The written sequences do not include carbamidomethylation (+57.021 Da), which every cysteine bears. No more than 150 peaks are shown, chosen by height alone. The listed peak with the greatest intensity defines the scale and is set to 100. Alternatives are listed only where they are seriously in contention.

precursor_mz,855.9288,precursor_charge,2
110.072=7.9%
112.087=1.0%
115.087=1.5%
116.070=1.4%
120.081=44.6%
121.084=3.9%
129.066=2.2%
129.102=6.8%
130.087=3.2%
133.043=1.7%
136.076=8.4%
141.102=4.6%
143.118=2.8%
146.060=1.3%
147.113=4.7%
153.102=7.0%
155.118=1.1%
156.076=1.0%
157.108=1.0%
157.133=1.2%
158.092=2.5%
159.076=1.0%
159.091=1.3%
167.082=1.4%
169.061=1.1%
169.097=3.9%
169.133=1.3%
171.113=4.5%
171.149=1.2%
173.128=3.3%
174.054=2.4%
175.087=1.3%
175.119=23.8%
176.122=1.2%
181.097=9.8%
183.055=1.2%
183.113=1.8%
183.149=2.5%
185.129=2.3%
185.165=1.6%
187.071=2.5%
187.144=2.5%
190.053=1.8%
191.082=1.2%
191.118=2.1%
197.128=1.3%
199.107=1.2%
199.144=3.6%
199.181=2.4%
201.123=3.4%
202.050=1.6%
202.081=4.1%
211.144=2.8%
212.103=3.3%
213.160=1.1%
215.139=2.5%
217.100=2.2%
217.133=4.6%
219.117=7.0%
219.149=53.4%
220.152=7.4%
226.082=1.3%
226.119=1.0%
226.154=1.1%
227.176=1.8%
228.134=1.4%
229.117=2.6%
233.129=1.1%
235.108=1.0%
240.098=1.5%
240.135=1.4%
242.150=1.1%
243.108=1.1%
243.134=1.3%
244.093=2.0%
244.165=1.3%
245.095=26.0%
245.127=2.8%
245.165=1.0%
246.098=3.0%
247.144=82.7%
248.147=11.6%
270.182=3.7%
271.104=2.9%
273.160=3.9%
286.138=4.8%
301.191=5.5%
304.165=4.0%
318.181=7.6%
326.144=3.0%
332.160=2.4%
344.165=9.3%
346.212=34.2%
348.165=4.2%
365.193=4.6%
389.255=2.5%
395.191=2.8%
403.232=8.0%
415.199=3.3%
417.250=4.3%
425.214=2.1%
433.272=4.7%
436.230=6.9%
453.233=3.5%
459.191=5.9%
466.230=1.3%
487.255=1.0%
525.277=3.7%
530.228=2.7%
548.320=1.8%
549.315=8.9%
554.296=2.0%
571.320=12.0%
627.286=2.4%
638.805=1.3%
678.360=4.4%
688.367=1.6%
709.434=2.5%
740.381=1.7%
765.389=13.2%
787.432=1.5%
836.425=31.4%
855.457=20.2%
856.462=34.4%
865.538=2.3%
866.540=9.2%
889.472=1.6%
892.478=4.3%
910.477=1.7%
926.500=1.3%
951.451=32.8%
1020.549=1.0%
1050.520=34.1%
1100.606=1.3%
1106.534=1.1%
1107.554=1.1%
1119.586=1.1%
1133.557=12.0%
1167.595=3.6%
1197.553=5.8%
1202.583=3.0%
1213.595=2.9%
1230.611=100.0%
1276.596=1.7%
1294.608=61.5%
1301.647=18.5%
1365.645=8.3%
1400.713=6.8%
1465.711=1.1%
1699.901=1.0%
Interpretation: FVVAPM[+15.9949]VDASELAW[+3.9949]R (confidence 0.90)
Modifications: oxidation on M6 and oxidation to kynurenine on W14 | Mass error: -1.0 ppm | Intensity explained: 70% | Cleavages seen: 13 of 14 | Neutral mass: 1709.843 Da | Residues whose order the peaks leave open: F1-V2
Fragment assignments: 112.09 -> imm. R-NH3, 120.08 -> imm. F, 121.08 -> imm. F+i, 141.10 -> internal AP-CO, 143.12 -> internal VA-CO, 157.11 -> y_1-H2O, 157.13 -> internal LA-CO, 158.09 -> y_1-NH3, 159.08 -> internal AS, 159.09 -> imm. W, 169.10 -> internal AP, 171.11 -> internal VA, 171.15 -> internal VV-CO, 175.12 -> y_1, 176.12 -> y_1+i, 185.13 -> internal LA, 187.07 -> internal DA, 199.14 -> internal VV, 215.14 -> internal EL-CO, 217.10 -> internal PM[+15.9949]-CO, 219.15 -> a_2, 220.15 -> a_2+i, 243.13 -> internal EL, 245.10 -> internal PM[+15.9949], 246.10 -> internal PM[+15.9949]+i, 247.14 -> b_2, 248.15 -> b_2+i, 270.18 -> internal VVA, 286.14 -> internal VDA, 344.17 -> internal PM[+15.9949]V, 346.21 -> b_3, 348.17 -> y_2-NH3, 365.19 -> y_2, 389.26 -> a_4, 415.20 -> internal VAPM[+15.9949], 417.25 -> b_4, 436.23 -> y_3, 459.19 -> internal PM[+15.9949]VD, 530.23 -> internal PM[+15.9949]VDA, 549.32 -> y_4, 638.81 -> y_11-H2O^2, 678.36 -> y_5, 765.39 -> y_6, 836.43 -> y_7, 951.45 -> y_8, 1050.52 -> y_9, 1133.56 -> y_10-CH4SO, 1197.55 -> y_10, 1230.61 -> y_11-CH4SO, 1276.60 -> y_11-H2O, 1294.61 -> y_11, 1301.65 -> y_12-CH4SO, 1365.65 -> y_12, 1400.71 -> y_13-CH4SO

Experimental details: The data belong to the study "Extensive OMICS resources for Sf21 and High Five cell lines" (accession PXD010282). The study covers Spodoptera frugiperda and Trichoplusia ni. The peptides come from proteins digested with trypsin. The software merged each recognised isotope cluster into one peak at charge 1.